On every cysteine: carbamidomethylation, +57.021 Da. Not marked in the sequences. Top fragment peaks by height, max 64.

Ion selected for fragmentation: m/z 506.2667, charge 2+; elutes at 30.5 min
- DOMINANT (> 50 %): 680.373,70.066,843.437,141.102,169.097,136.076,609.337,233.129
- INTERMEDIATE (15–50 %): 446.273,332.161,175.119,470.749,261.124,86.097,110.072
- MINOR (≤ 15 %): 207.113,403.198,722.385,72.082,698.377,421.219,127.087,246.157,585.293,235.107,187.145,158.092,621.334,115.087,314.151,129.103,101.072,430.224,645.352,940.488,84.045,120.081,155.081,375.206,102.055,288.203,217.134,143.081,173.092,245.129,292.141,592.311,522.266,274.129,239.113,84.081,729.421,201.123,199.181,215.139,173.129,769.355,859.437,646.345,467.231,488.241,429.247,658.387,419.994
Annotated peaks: y1 +R at 175.119; y2 +L at 288.203; y4 +GT at 446.273; y5 +Y at 609.337; y6 +A at 680.373; y7 +Y at 843.437; y8 +P at 940.488; y8^2 at 470.749; b2 +AP at 169.097; b3 +Y at 332.161; b4 +A at 403.198; y1-NH3 at 158.092; y4-NH3 at 429.247; y5-NH3 at 592.311; b3-H2O at 314.151; a2 at 141.102; a4 at 375.206; internal TL-CO at 187.145; internal YA-CO at 207.113; internal TL at 215.139; internal PY-CO at 233.129; internal YA at 235.107; internal PY at 261.124; Imm-P at 70.066; Imm-L/I at 86.097; Imm-Y at 136.076
Potential peptides: {"APYAYGTLR": "99%"}
Formula: C47H70N12O13
Monoisotopic mass: 1010.5185 Da
Precursor error: +0.3 ppm
Protein's organism: Frankia alni
Observed mass: 1010.519 Da
Order not fixed by the main ion series: G6-T7

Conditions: Organism: Frankia alni ACN14a. Sample details: strain: ACN14a. Digestion protease: trypsin. Run on Q Exactive.